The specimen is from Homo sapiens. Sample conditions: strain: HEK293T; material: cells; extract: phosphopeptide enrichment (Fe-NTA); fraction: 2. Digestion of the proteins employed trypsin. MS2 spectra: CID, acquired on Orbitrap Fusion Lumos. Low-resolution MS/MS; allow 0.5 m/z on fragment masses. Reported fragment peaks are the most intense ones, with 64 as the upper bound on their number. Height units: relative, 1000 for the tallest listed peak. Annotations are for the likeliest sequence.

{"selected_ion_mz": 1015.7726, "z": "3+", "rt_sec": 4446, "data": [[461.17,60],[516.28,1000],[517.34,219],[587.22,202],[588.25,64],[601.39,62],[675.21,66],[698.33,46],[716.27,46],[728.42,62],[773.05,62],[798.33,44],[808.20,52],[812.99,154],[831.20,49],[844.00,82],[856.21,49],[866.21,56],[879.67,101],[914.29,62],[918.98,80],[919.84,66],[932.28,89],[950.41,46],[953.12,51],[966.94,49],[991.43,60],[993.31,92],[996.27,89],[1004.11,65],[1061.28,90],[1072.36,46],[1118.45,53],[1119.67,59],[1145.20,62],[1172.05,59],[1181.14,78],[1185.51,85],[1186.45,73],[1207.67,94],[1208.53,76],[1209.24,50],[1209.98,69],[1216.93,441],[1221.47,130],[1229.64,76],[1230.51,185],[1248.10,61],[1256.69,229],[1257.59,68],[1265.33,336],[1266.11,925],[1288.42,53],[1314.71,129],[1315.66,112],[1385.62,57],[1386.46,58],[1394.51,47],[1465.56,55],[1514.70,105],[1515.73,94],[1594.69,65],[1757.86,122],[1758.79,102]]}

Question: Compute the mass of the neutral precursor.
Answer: 3044.296 Da, which is the difference m/z − 1.00728 multiplied by 3.

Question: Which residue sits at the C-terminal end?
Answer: The residue is arginine (R).

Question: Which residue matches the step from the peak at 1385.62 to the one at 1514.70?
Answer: Here the gap is 129.08, a match for glutamate (E) with its residue mass of 129.04.

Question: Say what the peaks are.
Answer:
516.28,y4
587.22,y5
716.27,y6
1288.42,y10
461.17,b3
728.42,b6
1185.51,b10
1314.71,b11
1385.62,b12
1514.70,b13
844.00,b15++
1757.86,b16
879.67,b16++
953.12,b17++
1230.51,b21++
698.33,y6-H2O
914.29,y8-H3PO4
1181.14,b21-H3PO4++
1216.93,b22-H3PO4++
1256.69,b22-H2O++
1221.47,b21-H2O++ or b21-NH3++
1265.33,b22++ or b23-H3PO4++
517.34,y4 iso1
588.25,y5 iso1
1186.45,b10 iso1
1315.66,b11 iso1
1386.46,b12 iso1
1515.73,b13 iso1
1758.79,b16 iso1

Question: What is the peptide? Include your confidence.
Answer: (+229.16)-GSSPGIQDTLEAEDGAFET(+79.97)DEAPEDR
Conf.: secure

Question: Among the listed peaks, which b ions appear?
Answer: b3, b6, b10, b11, b12, b13, b15, b16, b17 and b21.

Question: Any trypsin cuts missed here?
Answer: No, none.

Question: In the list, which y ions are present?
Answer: y4, y5, y6 and y10.